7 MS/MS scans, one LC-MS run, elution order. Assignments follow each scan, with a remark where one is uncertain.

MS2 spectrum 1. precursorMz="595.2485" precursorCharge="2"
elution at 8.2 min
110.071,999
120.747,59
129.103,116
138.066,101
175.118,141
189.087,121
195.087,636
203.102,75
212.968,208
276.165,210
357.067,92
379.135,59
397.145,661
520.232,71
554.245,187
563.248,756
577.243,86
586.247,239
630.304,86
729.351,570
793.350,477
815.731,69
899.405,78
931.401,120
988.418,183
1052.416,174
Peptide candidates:
  HGSDPSGM(+15.99)ETR, probability 0.95
What each peak is: 175.118 = y1; 276.165 = y2; 793.350 = y7; 1052.416 = y10; 195.087 = b2; 397.145 = b4; 729.351 = y7-CH4SO; 379.135 = b4-H2O; 563.248 = p-CH4SO(2+); 586.247 = p-H2O(2+); 110.071 = imm. H

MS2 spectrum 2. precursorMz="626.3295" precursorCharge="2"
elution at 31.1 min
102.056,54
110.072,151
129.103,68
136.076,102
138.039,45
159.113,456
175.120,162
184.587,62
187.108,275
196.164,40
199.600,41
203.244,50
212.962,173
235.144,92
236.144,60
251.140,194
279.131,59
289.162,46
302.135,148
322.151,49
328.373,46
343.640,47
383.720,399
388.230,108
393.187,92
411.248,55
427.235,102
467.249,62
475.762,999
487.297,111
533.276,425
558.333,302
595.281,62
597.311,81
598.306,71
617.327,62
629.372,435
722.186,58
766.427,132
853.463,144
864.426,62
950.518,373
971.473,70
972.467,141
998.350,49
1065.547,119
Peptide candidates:
  SVDPSHAAVVNR, probability 0.99
What each peak is: 175.120 = y1; 289.162 = y2; 388.230 = y3; 487.297 = y4; 558.333 = y5; 629.372 = y6; 766.427 = y7; 383.720 = y7(2+); 853.463 = y8; 427.235 = y8(2+); 950.518 = y9; 475.762 = y9(2+); 1065.547 = y10; 533.276 = y10(2+); 187.108 = b2; 302.135 = b3; 864.426 = b9; 467.249 = y9-NH3(2+); 159.113 = a2; 617.327 = p-H2O(2+); 322.151 = int(PSH); 393.187 = int(PSHA); 110.072 = imm. H

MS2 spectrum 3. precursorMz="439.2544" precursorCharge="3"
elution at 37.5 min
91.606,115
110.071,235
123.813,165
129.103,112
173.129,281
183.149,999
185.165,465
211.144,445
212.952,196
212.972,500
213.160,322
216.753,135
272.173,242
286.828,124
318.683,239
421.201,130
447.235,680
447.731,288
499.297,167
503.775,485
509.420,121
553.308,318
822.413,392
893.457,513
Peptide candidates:
  PLVIAGEHNIPR, probability 0.99
What each peak is: 272.173 = y2; 499.297 = y4; 318.683 = y5(2+); 822.413 = y7; 893.457 = y8; 447.235 = y8(2+); 503.775 = y9(2+); 553.308 = y10(2+); 211.144 = b2; 183.149 = a2; 185.165 = int(LV-CO); 213.160 = int(LV); 110.071 = imm. H

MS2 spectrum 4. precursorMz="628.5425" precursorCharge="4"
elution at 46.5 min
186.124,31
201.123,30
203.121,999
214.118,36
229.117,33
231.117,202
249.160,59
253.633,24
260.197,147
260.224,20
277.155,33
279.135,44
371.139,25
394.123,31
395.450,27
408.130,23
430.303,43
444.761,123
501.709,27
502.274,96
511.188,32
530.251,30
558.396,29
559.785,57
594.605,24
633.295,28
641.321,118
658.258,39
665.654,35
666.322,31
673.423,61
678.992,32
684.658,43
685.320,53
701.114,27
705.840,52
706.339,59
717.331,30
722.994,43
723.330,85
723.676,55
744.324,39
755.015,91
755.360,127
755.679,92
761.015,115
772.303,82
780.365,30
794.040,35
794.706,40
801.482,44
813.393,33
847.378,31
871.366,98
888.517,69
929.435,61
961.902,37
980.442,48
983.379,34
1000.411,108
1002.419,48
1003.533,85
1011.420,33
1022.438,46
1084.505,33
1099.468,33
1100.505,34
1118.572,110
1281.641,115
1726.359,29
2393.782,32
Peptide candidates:
  MVNN(+0.98)GHSFNVEYDDSQDKAVLK, probability 0.80
  MVN(+0.98)NGHSFNVEYDDSQDKAVLK, probability 0.15
The site of the modification is ambiguous.
What each peak is under the best match: 260.197 = y2; 430.303 = y4; 558.396 = y5; 673.423 = y6; 801.482 = y7; 888.517 = y8; 444.761 = y8(2+); 1003.533 = y9; 502.274 = y9(2+); 1118.572 = y10; 559.785 = y10(2+); 1281.641 = y11; 641.321 = y11(2+); 705.840 = y12(2+); 929.435 = y16(2+); 665.654 = y17(3+); 684.658 = y18(3+); 722.994 = y19(3+); 761.015 = y20(3+); 794.040 = y21(3+); 231.117 = b2; 1002.419 = b9; 501.709 = b9(2+); 203.121 = a2; 186.124 = int(VN-CO); 201.123 = int(VE-CO); 214.118 = int(VN); 229.117 = int(VE); 394.123 = int(YDD); 706.339 = y12(2+)+i; 723.330 = y19(3+)+i

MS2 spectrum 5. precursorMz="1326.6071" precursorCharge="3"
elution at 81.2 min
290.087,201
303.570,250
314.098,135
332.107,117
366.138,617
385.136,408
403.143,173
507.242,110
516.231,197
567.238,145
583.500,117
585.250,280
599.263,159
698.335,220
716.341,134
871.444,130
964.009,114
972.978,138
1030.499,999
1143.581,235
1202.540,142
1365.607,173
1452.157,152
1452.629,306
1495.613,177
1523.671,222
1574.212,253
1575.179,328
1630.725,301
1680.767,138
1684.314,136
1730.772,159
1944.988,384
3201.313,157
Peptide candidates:
  DESAITVLTGSGDYYC(+71.04)SGNDLTNFTHLPAGGLEEMAR selected as M+2, probability 0.90
What each peak is: 1030.499 = y10; 1143.581 = y11; 1202.540 = y22(2+); 1365.607 = y24(2+); 1523.671 = y28(2+); 1574.212 = y29(2+); 1630.725 = y30(2+); 1730.772 = y32(2+); 332.107 = b3; 403.143 = b4; 516.231 = b5; 716.341 = b7; 507.242 = y10-NH3(2+); 314.098 = b3-H2O; 385.136 = b4-H2O; 599.263 = b6-H2O; 698.335 = b7-H2O

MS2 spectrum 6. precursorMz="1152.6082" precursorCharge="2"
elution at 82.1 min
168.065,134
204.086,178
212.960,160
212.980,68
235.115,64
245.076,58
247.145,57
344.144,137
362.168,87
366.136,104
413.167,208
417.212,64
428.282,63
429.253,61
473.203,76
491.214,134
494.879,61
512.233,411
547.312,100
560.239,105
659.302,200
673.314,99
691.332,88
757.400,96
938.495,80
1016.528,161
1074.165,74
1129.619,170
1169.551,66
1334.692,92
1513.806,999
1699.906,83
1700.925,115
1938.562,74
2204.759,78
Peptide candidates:
  EDVFLSVPC(+71.04)ILGQNGISDVVK selected as M+1, probability 0.90
What each peak is: 547.312 = y5; 1016.528 = y10; 1129.619 = y11; 1513.806 = y14; 757.400 = y14(2+); 1699.906 = y16; 245.076 = b2; 344.144 = b3; 491.214 = b4; 691.332 = b6; 473.203 = b4-H2O; 673.314 = b6-H2O; 247.145 = int(VF)

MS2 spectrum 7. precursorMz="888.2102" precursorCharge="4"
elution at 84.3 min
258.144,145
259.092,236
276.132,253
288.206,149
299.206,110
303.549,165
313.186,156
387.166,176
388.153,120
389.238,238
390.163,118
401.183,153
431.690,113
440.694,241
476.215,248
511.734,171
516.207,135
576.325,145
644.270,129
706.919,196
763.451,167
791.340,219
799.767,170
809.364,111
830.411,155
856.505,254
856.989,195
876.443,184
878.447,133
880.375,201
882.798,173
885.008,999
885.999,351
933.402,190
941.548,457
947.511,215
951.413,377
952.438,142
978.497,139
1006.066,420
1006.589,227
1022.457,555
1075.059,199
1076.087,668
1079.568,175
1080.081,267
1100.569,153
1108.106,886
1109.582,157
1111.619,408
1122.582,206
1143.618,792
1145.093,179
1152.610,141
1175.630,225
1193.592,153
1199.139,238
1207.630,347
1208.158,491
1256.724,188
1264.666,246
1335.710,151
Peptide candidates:
  EEFQQFAAALQAGM(+15.99)EIGWLRPVIGPQYLLEK selected as M+1, probability 0.85
  EEFQQFAAALQ(+0.98)AGM(+15.99)EIGWLRPVIGPQYLLEK, probability 0.05
Deamidation and a 13C precursor both add about 1 Da.
What each peak is under the best match: 389.238 = y3; 947.511 = y8; 1256.724 = y11; 706.919 = y12(2+); 763.451 = y13(2+); 856.505 = y14(2+); 885.008 = y15(2+); 941.548 = y16(2+); 1006.066 = y17(2+); 1108.106 = y19(2+); 1143.618 = y20(2+); 1207.630 = y21(2+); 259.092 = b2; 880.375 = b7; 951.413 = b8; 1022.457 = b9; 258.144 = y2-H2O; 1111.619 = y20-CH4SO(2+); 1199.139 = y21-NH3(2+); 388.153 = b3-H2O; 516.207 = b4-H2O; 644.270 = b5-H2O; 791.340 = b6-H2O; 933.402 = b8-H2O; 276.132 = int(FQ); 313.186 = int(ALQ)

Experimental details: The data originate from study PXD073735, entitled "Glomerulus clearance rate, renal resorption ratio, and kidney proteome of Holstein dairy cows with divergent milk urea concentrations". Organism: Bos taurus. The study asks why Holstein dairy cows with high milk urea concentrations have lower renal clearance of urea, uric acid and creatinine. It compares renal clearance and the kidney cortex and medulla proteome of 9 high-milk-urea cows with 9 low-milk-urea cows kept on the same diet. Sample details: strain: German Holstein; material: kidney cortex and medulla; medium: total mixed ration, 15% crude protein. Peptides were generated by digestion with trypsin. The peptides were measured on Q Exactive HF.